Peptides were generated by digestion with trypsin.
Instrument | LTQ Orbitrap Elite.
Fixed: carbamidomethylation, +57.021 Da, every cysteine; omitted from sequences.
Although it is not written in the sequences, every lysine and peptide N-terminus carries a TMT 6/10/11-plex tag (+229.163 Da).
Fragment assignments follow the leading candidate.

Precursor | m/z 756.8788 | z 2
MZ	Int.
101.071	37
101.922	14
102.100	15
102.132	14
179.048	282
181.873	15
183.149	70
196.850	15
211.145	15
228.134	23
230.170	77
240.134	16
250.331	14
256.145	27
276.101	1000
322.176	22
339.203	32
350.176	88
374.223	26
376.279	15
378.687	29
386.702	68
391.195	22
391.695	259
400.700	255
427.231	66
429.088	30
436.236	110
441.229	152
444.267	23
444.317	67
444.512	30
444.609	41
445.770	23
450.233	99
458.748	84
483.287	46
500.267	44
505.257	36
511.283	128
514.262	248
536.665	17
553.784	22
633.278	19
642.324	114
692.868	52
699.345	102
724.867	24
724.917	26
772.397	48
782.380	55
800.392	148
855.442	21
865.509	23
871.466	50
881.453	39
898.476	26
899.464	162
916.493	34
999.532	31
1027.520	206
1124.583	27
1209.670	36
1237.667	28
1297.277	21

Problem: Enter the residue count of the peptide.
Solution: Number of residues: 12.

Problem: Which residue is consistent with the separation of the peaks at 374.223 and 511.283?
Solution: Between the peaks lies a gap of 137.060, matching histidine (H), for which the residue mass is 137.059.

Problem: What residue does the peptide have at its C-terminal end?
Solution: The residue is cysteine (C).

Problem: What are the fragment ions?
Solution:
101.071 → imm. Q
179.048 → y1
183.149 → internal-PI-28
211.145 → internal-PI
228.134 → internal-VQ
230.170 → tag ion
276.101 → y2
339.203 → internal-QPI
374.223 → b2
391.695 → b6-18^2
400.700 → b6^2
441.229 → b7-18^2
450.233 → b7^2
483.287 → a3
505.257 → b8-18^2
511.283 → b3
514.262 → b8^2
553.784 → b9-18^2
642.324 → b4
699.345 → b5
772.397 → a6
782.380 → b6-18
800.392 → b6
871.466 → a7
881.453 → b7-18
899.464 → b7
1027.520 → b8
1124.583 → b9
1237.667 → b10

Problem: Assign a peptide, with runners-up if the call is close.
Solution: {"GSHMGTVQPIPC": "99%"}

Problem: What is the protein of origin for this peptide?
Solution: Family with sequence similarity 120 member A (Fam120a, D4AB03), residues 518 to 529 (shared; other genes: 1).